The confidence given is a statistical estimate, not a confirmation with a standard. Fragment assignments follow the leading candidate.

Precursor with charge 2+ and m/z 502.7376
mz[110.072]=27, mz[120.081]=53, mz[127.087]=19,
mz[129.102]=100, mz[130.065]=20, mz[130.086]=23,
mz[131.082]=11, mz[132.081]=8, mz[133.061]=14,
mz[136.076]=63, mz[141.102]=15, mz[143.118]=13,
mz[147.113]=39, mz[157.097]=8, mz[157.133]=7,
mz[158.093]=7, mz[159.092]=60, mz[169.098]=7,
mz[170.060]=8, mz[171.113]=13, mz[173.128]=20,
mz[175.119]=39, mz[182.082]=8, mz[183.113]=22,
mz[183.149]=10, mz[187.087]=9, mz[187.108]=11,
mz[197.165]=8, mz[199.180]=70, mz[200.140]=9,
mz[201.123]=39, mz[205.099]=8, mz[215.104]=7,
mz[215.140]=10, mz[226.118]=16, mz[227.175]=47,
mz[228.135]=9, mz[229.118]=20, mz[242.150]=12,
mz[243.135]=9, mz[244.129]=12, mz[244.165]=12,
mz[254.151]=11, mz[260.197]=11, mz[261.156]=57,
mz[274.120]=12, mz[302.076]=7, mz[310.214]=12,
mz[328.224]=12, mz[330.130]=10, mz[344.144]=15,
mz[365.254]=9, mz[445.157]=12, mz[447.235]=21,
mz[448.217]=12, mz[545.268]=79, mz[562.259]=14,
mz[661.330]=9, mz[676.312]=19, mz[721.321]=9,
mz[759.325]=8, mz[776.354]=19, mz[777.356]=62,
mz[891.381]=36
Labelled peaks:
| m/z | ion |
|---|---|
| 129.10 | y1-H2O |
| 159.09 | immonium W |
| 261.16 | y2 |
| 147.11 | y1 |
| 201.12 | a2 |
| 891.38 | y7 |
| 130.09 | y1-NH3 |
| 447.24 | y3 |
| 229.12 | b2 |
| 776.35 | y6 |
| 344.14 | b3 |
| 562.26 | y4 |
| 445.16 | int(DDVD) |
| 244.13 | y2-NH3 |
| 330.13 | int(DDV) |
| 661.33 | y5 |
| 759.33 | y6-NH3 |
Possible identities:
#1 IDDVDWNK [0.99]
Mods: none
Molecular formula: C44H65N11O16
Monoisotopic mass: 1003.4611 Da
Error: -0.4 ppm
Explained intensity: 36%
Precursor neutral mass: 1003.461 Da
Order not shown by the fragments: none

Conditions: The sample originates from Mus musculus. Testis lysates immunoprecipitated with anti-ASZ1 or rabbit IgG on Protein A agarose; SDS elution, SP3 trypsin digestion; C18 PepMap 35-min gradient; Q Exactive HF-X, top-10 HCD DDA. The protease used was trypsin. Multiply charged fragments may be listed at their singly charged m/z, since the data were charge-deconvoluted.